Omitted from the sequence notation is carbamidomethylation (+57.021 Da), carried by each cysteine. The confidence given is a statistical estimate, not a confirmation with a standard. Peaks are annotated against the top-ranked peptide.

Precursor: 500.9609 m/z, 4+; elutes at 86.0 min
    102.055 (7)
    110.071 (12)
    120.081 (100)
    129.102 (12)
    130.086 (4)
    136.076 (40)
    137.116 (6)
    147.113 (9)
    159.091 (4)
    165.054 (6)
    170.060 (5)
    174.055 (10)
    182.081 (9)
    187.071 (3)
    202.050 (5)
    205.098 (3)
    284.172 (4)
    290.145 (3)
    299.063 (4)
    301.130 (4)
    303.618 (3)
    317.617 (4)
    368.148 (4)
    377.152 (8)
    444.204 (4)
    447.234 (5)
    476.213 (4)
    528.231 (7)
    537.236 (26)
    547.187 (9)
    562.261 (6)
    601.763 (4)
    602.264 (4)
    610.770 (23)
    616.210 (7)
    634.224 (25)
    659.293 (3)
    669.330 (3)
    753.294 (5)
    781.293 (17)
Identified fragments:
E immonium 102.055
H immonium 110.071
F immonium 120.081
y1-H2O 129.102
y1-NH3 130.086
Y immonium 136.076
y1 147.113
internal GE 187.071
internal FG 205.098
y2 284.172
internal YH 301.130
b5++ 317.617
y7++ 444.204
y3 447.234
y9-H2O++ 528.231
y9++ 537.236
b4 547.187
y4 562.261
y10-H2O++ 601.763
y10-H2O++ iso1 602.264
y10++ 610.770
b5-H2O 616.210
b5 634.224
a6 753.294
b6 781.293
Rank 1: CRDDSFFGETSHN(deam)YHK
How sure: very strong
Modifications: deamidation on N13 | Precursor error: +1.3 ppm | Intensity explained: 82% | Protein's organism: Homo sapiens | Neutral mass: 1999.814 Da

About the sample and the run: The analysed material came from Homo sapiens. Sample details: material: prostate tissue (FFPE); method: Super-SILAC spike-in, Q Exactive; extract: whole cell protein extract, FASP, SAX fractionated. Proteins were cut into peptides with trypsin. Frag. method: HCD.